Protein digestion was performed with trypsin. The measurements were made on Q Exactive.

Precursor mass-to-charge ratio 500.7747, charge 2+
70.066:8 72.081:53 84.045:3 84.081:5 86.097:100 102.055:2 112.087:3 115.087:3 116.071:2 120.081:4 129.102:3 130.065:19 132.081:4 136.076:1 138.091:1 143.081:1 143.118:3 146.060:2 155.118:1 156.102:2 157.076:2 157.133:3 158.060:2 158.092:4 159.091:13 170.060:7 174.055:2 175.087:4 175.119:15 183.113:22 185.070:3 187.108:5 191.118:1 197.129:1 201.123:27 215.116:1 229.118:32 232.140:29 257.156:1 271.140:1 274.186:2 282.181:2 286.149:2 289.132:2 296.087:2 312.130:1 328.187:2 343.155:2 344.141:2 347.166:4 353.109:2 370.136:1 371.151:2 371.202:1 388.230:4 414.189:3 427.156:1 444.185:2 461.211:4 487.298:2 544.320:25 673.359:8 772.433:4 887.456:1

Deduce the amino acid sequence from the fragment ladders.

With a charge of 2+, the precursor at m/z 500.7747 amounts to 999.535 Da as a neutral molecule.

y ladder (C-terminus first), start = water + proton (19.018):
y1 175.119: +156.101 = R
y2 274.186: +99.067 = V
y3 388.230: +114.044 = N
y4 487.298: +99.068 = V
y5 544.320: +57.022 = G
y6 673.359: +129.039 = E
y7 772.433: +99.074 = V
y8 887.456: +115.023 = D
The whole peptide (MH+) lies 113.09 above the last y ion, matching L/I

Take a proton (1.007) as the start and read the b series from the N-terminus:
b2 229.118: +228.111 = a gap that may be D + L/I, or E + V, or M + P (this step gives no order)
b3 328.187: +99.069 = V

The spectrum matches IDVEGVNVR, whose calculated mass is 999.535 Da. Telling L from I takes more than these masses.

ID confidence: very strong, 99%
Interpreted peaks:
175.119	y1
274.186	y2
388.230	y3
487.298	y4
544.320	y5
673.359	y6
772.433	y7
887.456	y8
229.118	b2
328.187	b3
158.092	y1-NH3
371.202	y3-NH3
201.123	a2
271.140	internal GVN
72.081	Imm-V
84.045	Imm-E-H2O
86.097	Imm-L/I
102.055	Imm-E
112.087	Imm-R-NH3